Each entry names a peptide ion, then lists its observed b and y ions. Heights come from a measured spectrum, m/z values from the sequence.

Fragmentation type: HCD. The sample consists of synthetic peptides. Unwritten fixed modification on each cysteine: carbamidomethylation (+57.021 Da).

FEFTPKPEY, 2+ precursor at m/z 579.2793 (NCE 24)
881.440,"100" = y(7); 277.118,"95" = b(2)
633.324,"63" = y(5); 734.372,"31" = y(6)
525.234,"16" = b(4); 182.081,"15" = y(1)
408.177,"15" = y(3); 424.187,"14" = b(3)
976.477,"13" = b(8); 1010.483,"7" = y(8)
441.224,"5" = y(7)++; 536.271,"4" = y(4)
488.742,"3" = b(8)++; 505.745,"2" = y(8)++
750.382,"2" = b(6); 317.166,"1" = y(5)++

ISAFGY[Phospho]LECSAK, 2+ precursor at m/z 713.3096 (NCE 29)
1007.390,"100" = y(8); 577.733,"59" = y(9)++
1154.459,"44" = y(9); 1225.496,"26" = y(10)
1312.528,"22" = y(11); 707.339,"17" = y(6)
950.369,"16" = y(7); 201.123,"14" = b(2)
613.252,"13" = y(10)++; 272.160,"12" = b(3)
465.213,"12" = y(4); 594.255,"12" = y(5)
504.199,"7" = y(8)++; 656.768,"7" = y(11)++
305.182,"6" = y(3); 147.113,"4" = y(1)
218.150,"3" = y(2); 419.229,"3" = b(4)
719.280,"3" = b(6)

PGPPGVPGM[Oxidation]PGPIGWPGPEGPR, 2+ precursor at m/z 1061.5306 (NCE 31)
984.493,"100" = y(20)++; 505.277,"99" = b(6)
1617.784,"93" = y(16); 1316.675,"79" = y(13)
709.363,"55" = y(7); 809.396,"38" = y(16)++
406.208,"32" = b(5); 155.081,"21" = b(2)
329.193,"20" = y(3); 252.134,"15" = b(3)
658.841,"14" = y(13)++; 1162.600,"14" = y(11)
806.387,"12" = b(9); 895.442,"6" = y(8)
935.967,"6" = y(19)++; 1013.004,"6" = y(21)++
175.119,"5" = y(1); 1413.698,"5" = b(15)
1870.927,"5" = y(19); 349.187,"4" = b(4)
1219.622,"4" = y(12)

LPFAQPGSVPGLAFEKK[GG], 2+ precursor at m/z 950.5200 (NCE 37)
1003.557,"100" = y(8); 389.251,"45" = y(2)
1343.732,"36" = y(12); 211.144,"33" = b(2)
429.250,"28" = b(4); 665.362,"26" = y(4)
358.213,"24" = b(3); 736.399,"20" = y(5)
557.308,"19" = b(5); 518.293,"17" = y(3)
906.504,"7" = y(7); 849.483,"6" = y(6)
1246.679,"5" = y(11); 261.156,"4" = y(1)
897.483,"4" = b(9); 1102.625,"4" = y(9)
798.414,"3" = b(8); 1189.658,"3" = y(10)
654.361,"2" = b(6); 711.382,"2" = b(7)
1051.557,"2" = b(11)

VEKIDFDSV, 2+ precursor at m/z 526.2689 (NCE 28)
205.118,"100" = y(2); 118.086,"78" = y(1)
934.452,"70" = b(8); 823.420,"53" = y(7)
847.420,"47" = b(7); 229.118,"41" = b(2)
952.462,"34" = y(8); 732.393,"20" = b(6)
585.324,"16" = b(5); 424.213,"14" = b(7)++
357.213,"13" = b(3)